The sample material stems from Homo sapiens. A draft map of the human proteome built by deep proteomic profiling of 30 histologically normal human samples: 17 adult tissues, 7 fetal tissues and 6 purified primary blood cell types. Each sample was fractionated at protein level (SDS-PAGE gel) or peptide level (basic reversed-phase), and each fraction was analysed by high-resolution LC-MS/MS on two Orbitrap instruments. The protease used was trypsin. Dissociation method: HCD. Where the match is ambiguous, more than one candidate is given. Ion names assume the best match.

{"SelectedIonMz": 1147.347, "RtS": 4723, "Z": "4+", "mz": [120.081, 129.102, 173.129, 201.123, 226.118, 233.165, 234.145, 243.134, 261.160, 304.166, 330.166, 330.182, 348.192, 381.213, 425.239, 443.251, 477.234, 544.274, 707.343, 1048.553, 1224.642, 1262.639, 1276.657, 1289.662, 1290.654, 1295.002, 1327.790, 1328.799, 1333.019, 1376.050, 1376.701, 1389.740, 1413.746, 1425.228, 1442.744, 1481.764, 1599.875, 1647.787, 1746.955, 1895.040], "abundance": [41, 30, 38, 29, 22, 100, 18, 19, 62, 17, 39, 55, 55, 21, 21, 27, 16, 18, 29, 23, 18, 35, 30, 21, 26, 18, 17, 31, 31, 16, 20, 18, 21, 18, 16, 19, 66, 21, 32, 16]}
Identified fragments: 234.145 is y2, 381.213 is y3, 544.274 is y4, 707.343 is y5, 1048.553 is y8, 1276.657 is y10, 1389.740 is y11, 1599.875 is y13, 1746.955 is y14, 1295.002 is y33³⁺, 261.160 is b2, 348.192 is b3, 129.102 is y1-H2O, 330.182 is b3-H2O, 233.165 is a2, 173.129 is int SL-CO, 201.123 is int SL, 243.134 is int LE, 330.166 is int SLE, 443.251 is int SLEL, 477.234 is int FSLE, 120.081 is imm F
Top hit: LFSLELVDESGEIRATAFNEQVDKFFPLIEVNKVYYFSK as its M+1 isotope
How sure: fairly high, 85%
Elemental formula: C215H322N48O63
Monoisotopic mass: 4584.3468 Da
Explained intensity: 67%
Bonds covered: 12 of 38
Protein match: Replication protein A 70 kDa DNA-binding subunit (RPA1, P27694)
Taxon: Homo sapiens
Observed mass: 4585.359 Da (M+1 peak)